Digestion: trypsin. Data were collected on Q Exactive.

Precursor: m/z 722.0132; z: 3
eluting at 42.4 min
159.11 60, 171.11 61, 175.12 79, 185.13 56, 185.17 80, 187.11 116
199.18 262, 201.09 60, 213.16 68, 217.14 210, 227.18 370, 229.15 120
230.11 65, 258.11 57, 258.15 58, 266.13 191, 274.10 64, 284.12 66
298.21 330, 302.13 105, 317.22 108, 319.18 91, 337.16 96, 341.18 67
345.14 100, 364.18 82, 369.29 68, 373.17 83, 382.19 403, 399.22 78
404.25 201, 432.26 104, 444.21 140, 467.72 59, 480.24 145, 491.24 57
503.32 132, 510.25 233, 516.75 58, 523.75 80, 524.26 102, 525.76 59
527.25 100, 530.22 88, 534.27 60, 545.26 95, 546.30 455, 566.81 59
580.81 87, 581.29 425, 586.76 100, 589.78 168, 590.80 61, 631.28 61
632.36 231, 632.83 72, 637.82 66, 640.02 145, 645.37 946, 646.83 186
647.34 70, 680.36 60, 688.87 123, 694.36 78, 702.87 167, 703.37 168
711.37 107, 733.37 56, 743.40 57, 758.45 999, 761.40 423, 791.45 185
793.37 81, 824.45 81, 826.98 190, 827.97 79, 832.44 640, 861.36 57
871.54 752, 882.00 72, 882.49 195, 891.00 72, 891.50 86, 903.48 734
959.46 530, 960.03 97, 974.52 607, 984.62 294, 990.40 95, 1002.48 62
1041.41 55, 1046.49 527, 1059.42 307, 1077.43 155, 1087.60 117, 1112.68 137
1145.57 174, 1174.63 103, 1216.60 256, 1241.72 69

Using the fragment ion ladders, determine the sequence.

The neutral mass calculated from the precursor m/z 722.0132 and charge 3+ is 2163.018 Da.

y series, reading in from the C-terminus, initial value water plus a proton (19.018):
y 317.22: +298.20 = an unread stretch
y 404.25: +87.03 = S
y 503.32: +99.07 = V
y 632.36: +129.04 = E
y 761.40: +129.04 = E
y 832.44: +71.04 = A
y 903.48: +71.04 = A
y 974.52: +71.04 = A
y 1087.60: +113.08 = L/I
y 1174.63: +87.03 = S
MH+ minus the last y ion: 989.40 = an unread stretch

b series | from N-terminus | start H+ (1.007):
b2 187.11: +186.10 = a gap, perhaps S + V
b3 302.13: +115.02 = D
b4 373.17: +71.04 = A
b5 444.21: +71.04 = A
b6 545.26: +101.05 = T
b 861.36: +316.10 = an unread stretch
b 990.40: +129.04 = E
b 1077.43: +87.03 = S

These singly charged ions give only part of the sequence: (186.10 Da)DAAT(316.10 Da)ESLAAAEEVS(298.20 Da). I and L are not distinguished.

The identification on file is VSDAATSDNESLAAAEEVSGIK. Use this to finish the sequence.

VS accounts for the 186.10 gap (calc. 186.100).
SDN accounts for the 316.10 gap (calc. 316.102).
GIK accounts for the 298.20 gap (calc. 298.200).
Total: 2163.018 Da calculated, 2163.018 Da from the precursor.

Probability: 99%
Fragment matches: 317.22 y3 | 159.11 y3^2 | 404.25 y4 | 503.32 y5 | 632.36 y6 | 761.40 y7 | 832.44 y8 | 903.48 y9 | 974.52 y10 | 1087.60 y11 | 1174.63 y12 | 187.11 b2 | 302.13 b3 | 373.17 b4 | 444.21 b5 | 545.26 b6 | 861.36 b9 | 990.40 b10 | 1077.43 b11 | 743.40 y7-18 | 284.12 b3-18 | 527.25 b6-18 | 1059.42 b11-18 | 258.11 int. DAA | 258.15 int. SGI | 274.10 int. SDA | 345.14 int. SDAA